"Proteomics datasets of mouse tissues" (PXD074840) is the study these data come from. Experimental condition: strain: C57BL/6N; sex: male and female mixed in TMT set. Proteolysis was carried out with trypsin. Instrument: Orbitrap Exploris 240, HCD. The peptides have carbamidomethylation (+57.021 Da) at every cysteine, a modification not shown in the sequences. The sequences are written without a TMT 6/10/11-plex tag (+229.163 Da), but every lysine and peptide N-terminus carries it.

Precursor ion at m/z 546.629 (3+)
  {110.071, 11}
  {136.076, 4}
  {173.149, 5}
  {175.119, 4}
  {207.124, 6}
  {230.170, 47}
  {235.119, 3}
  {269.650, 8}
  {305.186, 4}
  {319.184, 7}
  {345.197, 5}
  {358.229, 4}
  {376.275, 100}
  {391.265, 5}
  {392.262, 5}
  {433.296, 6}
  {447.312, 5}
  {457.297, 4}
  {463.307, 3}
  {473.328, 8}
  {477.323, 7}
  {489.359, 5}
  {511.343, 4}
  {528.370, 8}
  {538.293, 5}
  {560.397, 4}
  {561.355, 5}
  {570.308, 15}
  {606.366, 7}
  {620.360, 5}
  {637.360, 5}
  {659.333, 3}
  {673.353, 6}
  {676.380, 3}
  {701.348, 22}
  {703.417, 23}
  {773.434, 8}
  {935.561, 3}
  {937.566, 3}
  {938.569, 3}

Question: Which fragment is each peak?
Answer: imm. H at 110.071, internal PH-CO at 207.124, whole tag at 230.170, internal PH at 235.119, b1 at 345.197, y1 at 376.275, y2 at 477.323, b4 at 570.308, y3 at 606.366, a5 at 673.353, b5 at 701.348, y4 at 703.417

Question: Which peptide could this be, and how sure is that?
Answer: DPAGMPHPETK [99%]

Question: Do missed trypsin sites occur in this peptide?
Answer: None.